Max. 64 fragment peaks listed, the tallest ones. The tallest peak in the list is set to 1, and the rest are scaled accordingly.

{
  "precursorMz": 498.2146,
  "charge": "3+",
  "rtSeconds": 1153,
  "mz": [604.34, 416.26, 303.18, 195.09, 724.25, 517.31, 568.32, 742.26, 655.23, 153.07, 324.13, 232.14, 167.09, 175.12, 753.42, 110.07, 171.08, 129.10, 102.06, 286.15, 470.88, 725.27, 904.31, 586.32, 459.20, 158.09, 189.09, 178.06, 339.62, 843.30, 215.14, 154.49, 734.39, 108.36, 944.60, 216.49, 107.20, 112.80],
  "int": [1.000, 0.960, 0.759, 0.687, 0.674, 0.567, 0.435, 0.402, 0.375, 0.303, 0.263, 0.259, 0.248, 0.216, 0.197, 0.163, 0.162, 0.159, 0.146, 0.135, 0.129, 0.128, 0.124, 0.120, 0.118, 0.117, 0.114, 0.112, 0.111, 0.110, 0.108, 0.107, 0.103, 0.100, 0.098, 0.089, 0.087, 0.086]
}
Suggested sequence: GHESEDSM[Oxidation]STLAGR
Certainty: very strong, 99%
Not ruled out: nothing close
Chemical formula: C57H93N19O26S | Calculated mass: 1491.6260 Da | Precursor mass error: -2.7 ppm | Explained intensity: 73% | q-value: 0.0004 | Neutral mass: 1491.622 Da | Stretches of unproven order: G1-H2, S4-D6
Ion assignments: 175.12 y1, 232.14 y2, 303.18 y3, 416.26 y4, 517.31 y5, 604.34 y6, 195.09 b2, 324.13 b3, 655.23 b6, 742.26 b7, 158.09 y1-NH3, 286.15 y3-NH3, 586.32 y6-H2O, 724.25 b7-H2O, 167.09 a2, 171.08 internal ST-H2O, 189.09 internal ST, 102.06 immonium E, 110.07 immonium H

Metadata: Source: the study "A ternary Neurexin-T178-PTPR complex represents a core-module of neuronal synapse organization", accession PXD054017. Species in the dataset: Mus musculus and Rattus norvegicus. The digestion used trypsin.